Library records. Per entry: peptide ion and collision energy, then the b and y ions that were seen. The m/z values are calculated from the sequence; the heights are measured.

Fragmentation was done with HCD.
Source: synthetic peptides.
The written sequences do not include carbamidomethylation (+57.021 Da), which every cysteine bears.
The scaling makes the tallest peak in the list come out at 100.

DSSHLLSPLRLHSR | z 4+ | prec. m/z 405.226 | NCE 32
#1 175.12 : 12 <y1>
#2 200.11 : 1 <y3++>
#3 203.07 : 3 <b2>
#4 214.08 : 1 <b4++>
#5 262.15 : 5 <y2>
#6 270.62 : 1 <b5++>
#7 293.52 : 17 <y7+++>
#8 322.53 : 2 <y8+++>
#9 334.70 : 4 <y5++>
#10 370.68 : 1 <b7++>
#11 391.24 : 22 <y6++>
#12 399.21 : 4 <y3>
#13 427.16 : 10 <b4>
#14 439.77 : 100 <y7++>
#15 443.60 : 15 <y11+++>
#16 472.61 : 5 <y12+++>
#17 483.29 : 59 <y8++>
#18 501.62 : 4 <y13+++>
#19 539.83 : 52 <y9++>
#20 540.24 : 9 <b5>
#21 596.37 : 62 <y10++>
#22 653.33 : 2 <b6>
#23 664.90 : 5 <y11++>
#24 878.53 : 1 <y7>

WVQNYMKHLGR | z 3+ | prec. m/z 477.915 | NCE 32
#1 175.12 : 18 <y1>
#2 232.14 : 35 <y2>
#3 241.65 : 22 <y4++>
#4 286.15 : 12 <b2>
#5 305.69 : 6 <y5++>
#6 345.22 : 47 <y3>
#7 371.21 : 7 <y6++>
#8 414.21 : 3 <b3>
#9 452.74 : 14 <y7++>
#10 482.28 : 100 <y4>
#11 509.77 : 31 <y8++>
#12 528.26 : 1 <b4>
#13 573.80 : 36 <y9++>
#14 610.38 : 42 <y5>
#15 623.33 : 56 <y10++>
#16 691.32 : 1 <b5>
#17 741.42 : 30 <y6>
#18 904.48 : 21 <y7>
#19 1018.53 : 24 <y8>
#20 1146.58 : 1 <y9>

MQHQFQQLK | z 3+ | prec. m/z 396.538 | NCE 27
#1 147.11 : 100 <y1>
#2 199.09 : 8 <b3++>
#3 260.20 : 45 <y2>
#4 388.26 : 28 <y3>
#5 397.17 : 38 <b3>
#6 464.75 : 83 <y7++>
#7 516.31 : 44 <y4>
#8 525.22 : 26 <b4>
#9 528.78 : 19 <y8++>
#10 663.38 : 79 <y5>
#11 672.29 : 11 <b5>
#12 791.44 : 81 <y6>

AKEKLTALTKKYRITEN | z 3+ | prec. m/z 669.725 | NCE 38
#1 133.06 : 51 <y1>
#2 200.14 : 45 <b2>
#3 329.18 : 39 <b3>
#4 576.82 : 23 <y9++>
#5 632.34 : 41 <y5>
#6 719.41 : 29 <y12++>
#7 775.95 : 32 <y13++>
#8 795.40 : 100 <y6>
#9 840.00 : 20 <y14++>
#10 855.53 : 19 <b8>
#11 904.52 : 49 <y15++>
#12 923.49 : 92 <y7>
#13 1051.59 : 50 <y8>
#14 1152.64 : 44 <y9>
#15 1265.72 : 27 <y10>

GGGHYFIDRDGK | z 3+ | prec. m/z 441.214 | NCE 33
#1 115.05 : 21 <b2>
#2 147.11 : 64 <y1>
#3 204.13 : 100 <y2>
#4 238.13 : 24 <y4++>
#5 309.13 : 46 <b4>
#6 352.19 : 27 <y6++>
#7 425.72 : 21 <y7++>
#8 472.19 : 23 <b5>
#9 475.26 : 27 <y4>
#10 502.24 : 15 <b9++>
#11 507.26 : 46 <y8++>
#12 559.75 : 64 <b10++>
#13 575.79 : 27 <y9++>
#14 590.29 : 69 <y5>
#15 619.26 : 34 <b6>
#16 703.37 : 52 <y6>
#17 850.44 : 34 <y7>
#18 1013.51 : 14 <y8>

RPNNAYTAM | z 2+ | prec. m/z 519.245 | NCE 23
#1 150.06 : 76 <y1>
#2 221.10 : 41 <y2>
#3 322.14 : 15 <y3>
#4 358.68 : 9 <b6++>
#5 409.20 : 16 <b7++>
#6 444.72 : 16 <b8++>
#7 553.28 : 12 <b5>
#8 716.35 : 40 <b6>
#9 817.40 : 82 <b7>
#10 888.43 : 100 <b8>

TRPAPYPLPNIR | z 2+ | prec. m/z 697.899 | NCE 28
#1 175.12 : 30 <y1>
#2 258.16 : 72 <b2>
#3 288.20 : 3 <y2>
#4 392.21 : 4 <b7++>
#5 426.25 : 7 <b4>
#6 485.28 : 11 <y8++>
#7 499.30 : 7 <y4>
#8 647.37 : 6 <y11++>
#9 686.36 : 12 <b6>
#10 709.44 : 16 <y6>
#11 783.41 : 2 <b7>
#12 896.50 : 22 <b8>
#13 969.55 : 21 <y8>
#14 1107.59 : 5 <b10>
#15 1137.64 : 100 <y10>
#16 1220.68 : 12 <b11>

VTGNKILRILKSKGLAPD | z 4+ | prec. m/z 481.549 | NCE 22
#1 134.04 : 1 <y1>
#2 201.12 : 3 <b2>
#3 231.10 : 24 <y2>
#4 302.13 : 1 <y3>
#5 344.19 : 1 <y7++>
#6 412.94 : 1 <b11+++>
#7 475.30 : 1 <y13+++>
#8 484.65 : 1 <b13+++>
#9 541.35 : 3 <b15+++>
#10 556.02 : 2 <y15+++>
#11 565.03 : 100 <b16+++>
#12 575.02 : 13 <y16+++>
#13 597.38 : 1 <b17+++>
#14 600.34 : 1 <y6>
#15 608.71 : 19 <y17+++>
#16 618.91 : 1 <b11++>
#17 655.91 : 1 <y12++>
#18 687.37 : 1 <y7>
#19 712.45 : 1 <y13++>

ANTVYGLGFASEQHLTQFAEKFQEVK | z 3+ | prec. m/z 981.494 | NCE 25
#1 147.11 : 2 <y1>
#2 186.09 : 12 <b2>
#3 246.18 : 3 <y2>
#4 287.14 : 38 <b3>
#5 386.20 : 26 <b4>
#6 549.27 : 7 <b5>
#7 606.29 : 2 <b6>
#8 650.35 : 3 <y5>
#9 677.85 : 2 <y11++>
#10 719.37 : 7 <b7>
#11 778.45 : 4 <y6>
#12 802.93 : 3 <y13++>
#13 866.95 : 4 <y14++>
#14 907.49 : 3 <y7>
#15 923.46 : 3 <b9>
#16 931.48 : 3 <y15++>
#17 974.99 : 19 <y16++>
#18 1010.51 : 21 <y17++>
#19 1084.04 : 17 <y18++>
#20 1112.56 : 81 <y19++>
#21 1125.59 : 3 <y9>
#22 1169.10 : 20 <y20++>
#23 1197.61 : 79 <y21++>
#24 1279.14 : 100 <y22++>
#25 1328.67 : 13 <y23++>
#26 1354.70 : 3 <y11>
#27 1379.20 : 5 <y24++>
#28 1604.84 : 3 <y13>

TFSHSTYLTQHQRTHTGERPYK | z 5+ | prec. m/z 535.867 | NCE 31
#1 147.11 : 24 <y1>
#2 249.12 : 21 <b2>
#3 280.63 : 2 <b5++>
#4 336.16 : 2 <b3>
#5 407.23 : 4 <y3>
#6 415.55 : 2 <y10+++>
#7 425.72 : 8 <y7++>
#8 458.24 : 8 <y11+++>
#9 473.21 : 6 <b4>
#10 494.25 : 3 <y8++>
#11 503.93 : 39 <y12+++>
#12 529.93 : 10 <b13+++>
#13 546.61 : 15 <y13+++>
#14 580.30 : 100 <y14+++>
#15 617.99 : 62 <y15+++>
#16 622.83 : 14 <y10++>
#17 661.29 : 13 <b6>
#18 672.35 : 47 <y16+++>
#19 686.86 : 25 <y11++>
#20 706.03 : 21 <y17+++>
#21 735.04 : 65 <y18+++>
#22 749.39 : 11 <y6>
#23 755.39 : 41 <y12++>
#24 780.72 : 7 <y19+++>
#25 819.42 : 12 <y13++>
#26 824.36 : 15 <b7>
#27 850.44 : 10 <y7>
#28 869.94 : 15 <y14++>
#29 1008.01 : 4 <y16++>

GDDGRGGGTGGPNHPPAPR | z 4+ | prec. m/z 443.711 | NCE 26
#1 173.06 : 19 <b2>
#2 175.12 : 2 <y1>
#3 269.16 : 34 <y5++>
#4 295.83 : 9 <y8+++>
#5 337.69 : 8 <y6++>
#6 440.26 : 12 <y4>
#7 443.24 : 100 <y8++>
#8 471.75 : 11 <y9++>
#9 495.59 : 23 <y16+++>
#10 500.26 : 35 <y10++>
#11 533.93 : 89 <y17+++>
#12 537.31 : 58 <y5>
#13 550.78 : 3 <y11++>
#14 672.27 : 6 <b8>
#15 674.37 : 3 <y6>
#16 773.32 : 3 <b9>

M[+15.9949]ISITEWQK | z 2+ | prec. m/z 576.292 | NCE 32
#1 147.11 : 12 <y1>
#2 261.13 : 29 <b2>
#3 275.17 : 11 <y2>
#4 346.17 : 1 <y5++>
#5 348.16 : 13 <b3>
#6 461.24 : 23 <b4>
#7 461.25 : 23 <y3>
#8 562.29 : 1 <b5>
#9 590.29 : 11 <y4>
#10 691.33 : 41 <b6>
#11 691.34 : 41 <y5>
#12 804.43 : 22 <y6>
#13 877.41 : 1 <b7>
#14 891.46 : 100 <y7>
#15 1004.54 : 8 <y8>

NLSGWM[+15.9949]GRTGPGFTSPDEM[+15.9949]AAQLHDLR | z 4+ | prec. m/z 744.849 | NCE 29
#1 175.12 : 28 <y1>
#2 228.13 : 100 <b2>
#3 288.20 : 92 <y2>
#4 315.17 : 16 <b3>
#5 372.19 : 6 <b4>
#6 403.23 : 16 <y3>
#7 462.26 : 6 <y8++>
#8 471.23 : 11 <y12+++>
#9 535.77 : 9 <y9++>
#10 540.29 : 35 <y4>
#11 600.30 : 17 <y10++>
#12 634.30 : 14 <y17+++>
#13 653.37 : 31 <y5>
#14 706.34 : 86 <y12++>
#15 749.85 : 27 <y13++>
#16 758.03 : 18 <y21+++>
#17 781.43 : 29 <y6>
#18 800.38 : 16 <y14++>
#19 852.47 : 17 <y7>
#20 869.07 : 10 <y23+++>
#21 888.08 : 19 <y24+++>
#22 889.40 : 10 <b17++>
#23 902.42 : 20 <y16++>
#24 917.09 : 51 <y25+++>
#25 918.43 : 25 <b8>
#26 923.51 : 24 <y8>
#27 1411.66 : 16 <y12>

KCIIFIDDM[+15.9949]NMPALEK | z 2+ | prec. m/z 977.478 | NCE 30
#1 147.11 : 8 <y1>
#2 276.16 : 9 <y2>
#3 289.13 : 24 <b2>
#4 389.24 : 8 <y3>
#5 402.22 : 32 <b3>
#6 515.30 : 46 <b4>
#7 557.33 : 73 <y5>
#8 662.37 : 28 <b5>
#9 775.45 : 28 <b6>
#10 890.48 : 12 <b7>
#11 949.45 : 100 <y8>
#12 1005.51 : 6 <b8>
#13 1064.48 : 26 <y9>
#14 1179.50 : 66 <y10>
#15 1292.59 : 44 <y11>
#16 1439.65 : 51 <y12>
#17 1552.74 : 21 <y13>